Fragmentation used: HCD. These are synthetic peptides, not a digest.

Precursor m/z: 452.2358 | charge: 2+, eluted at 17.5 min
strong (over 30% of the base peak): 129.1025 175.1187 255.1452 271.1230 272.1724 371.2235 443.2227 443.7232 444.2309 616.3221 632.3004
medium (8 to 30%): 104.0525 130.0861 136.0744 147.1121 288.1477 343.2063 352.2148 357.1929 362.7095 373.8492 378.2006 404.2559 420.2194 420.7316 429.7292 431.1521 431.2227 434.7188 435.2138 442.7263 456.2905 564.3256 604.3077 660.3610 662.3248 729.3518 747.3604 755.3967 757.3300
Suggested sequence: MRC(cam)LAPR
Confidence: 0.98
PTMs: carbamidomethylation on C3; Calculated monoisotopic mass: 902.4579 Da; Share of listed intensity explained: 52%; Cleavages seen: 5 of 6; Precursor neutral mass: 902.457 Da; Order not fixed by the main ion series: M1-R2
Peak identities: immonium M at 104.0525, y1 at 175.1187, y2-NH3 at 255.1452, b2-NH3 at 271.1230, y2 at 272.1724, b2 at 288.1477, y3 at 343.2063, y6-NH3++ at 378.2006, b3-NH3 at 431.1521, precursor-NH3++ at 443.7232, y4 at 456.2905, a5 at 604.3077, y5 at 616.3221, b5 at 632.3004, b6 at 729.3518, y6-NH3 at 755.3967